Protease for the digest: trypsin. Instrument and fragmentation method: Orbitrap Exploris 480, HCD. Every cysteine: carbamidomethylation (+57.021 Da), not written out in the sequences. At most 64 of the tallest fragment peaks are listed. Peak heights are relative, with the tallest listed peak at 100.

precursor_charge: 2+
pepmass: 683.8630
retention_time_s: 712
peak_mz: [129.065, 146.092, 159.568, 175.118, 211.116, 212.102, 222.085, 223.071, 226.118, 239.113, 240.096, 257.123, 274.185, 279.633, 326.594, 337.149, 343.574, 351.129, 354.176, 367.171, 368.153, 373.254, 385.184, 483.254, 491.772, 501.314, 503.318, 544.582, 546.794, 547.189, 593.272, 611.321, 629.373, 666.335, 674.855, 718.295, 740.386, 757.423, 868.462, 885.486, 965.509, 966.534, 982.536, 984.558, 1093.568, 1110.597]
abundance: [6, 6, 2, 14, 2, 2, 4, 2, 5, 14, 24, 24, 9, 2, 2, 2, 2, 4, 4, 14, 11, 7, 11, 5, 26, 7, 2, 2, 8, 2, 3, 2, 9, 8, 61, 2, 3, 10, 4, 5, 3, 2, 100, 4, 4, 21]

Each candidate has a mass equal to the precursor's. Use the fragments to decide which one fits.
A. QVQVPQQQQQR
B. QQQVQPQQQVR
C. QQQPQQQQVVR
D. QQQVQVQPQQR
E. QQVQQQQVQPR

C, i.e. QQQPQQQQVVR.

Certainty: 99%
What each peak is:
* 175.118 = y1
* 226.118 = int. QP
* 239.113 = b2-H2O
* 240.096 = b2-NH3
* 257.123 = b2
* 274.185 = y2
* 354.176 = int. QQP
* 367.171 = b3-H2O
* 368.153 = b3-NH3
* 373.254 = y3
* 385.184 = b3
* 483.254 = y8-NH3^2+
* 491.772 = y8^2+
* 501.314 = y4
* 593.272 = b5-NH3
* 611.321 = y10-NH3^2+
* 629.373 = y5
* 674.855 = parent-H2O^2+
* 757.423 = y6
* 868.462 = y7-NH3
* 885.486 = y7
* 965.509 = y8-NH3
* 982.536 = y8
* 1093.568 = y9-NH3
* 1110.597 = y9